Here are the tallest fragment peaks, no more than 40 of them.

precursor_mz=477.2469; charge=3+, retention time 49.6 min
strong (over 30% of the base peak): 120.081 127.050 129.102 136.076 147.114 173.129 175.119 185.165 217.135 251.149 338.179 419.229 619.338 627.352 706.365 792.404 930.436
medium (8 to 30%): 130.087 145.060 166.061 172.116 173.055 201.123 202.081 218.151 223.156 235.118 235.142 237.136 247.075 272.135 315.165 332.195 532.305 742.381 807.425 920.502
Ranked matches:
* GDTVHLTSSISNAK [99%]
Modifications: none; Matched intensity: 40%; Neutral mass: 1428.719 Da; Order taken from the database: G1-D2, T3-H5
Ions assigned:
y4	419.229
y1-H2O	129.102
y7	706.365
y1	147.114
y6	619.338
y8	807.425
y5	532.305
y2	218.151
b2	173.055
y1-NH3	130.087
a2	145.060
y3	332.195
y2-NH3	201.123
y9	920.502
y3-NH3	315.165

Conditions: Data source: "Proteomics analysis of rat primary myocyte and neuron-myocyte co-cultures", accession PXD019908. The sample derives from Rattus norvegicus. Experimental condition: material: neonatal cardiomyocyte and sympathetic neuron co-culture cells; treatment: co-culture with sympathetic stellate neurons. The enzyme used for digestion was trypsin. Data were collected on Q Exactive.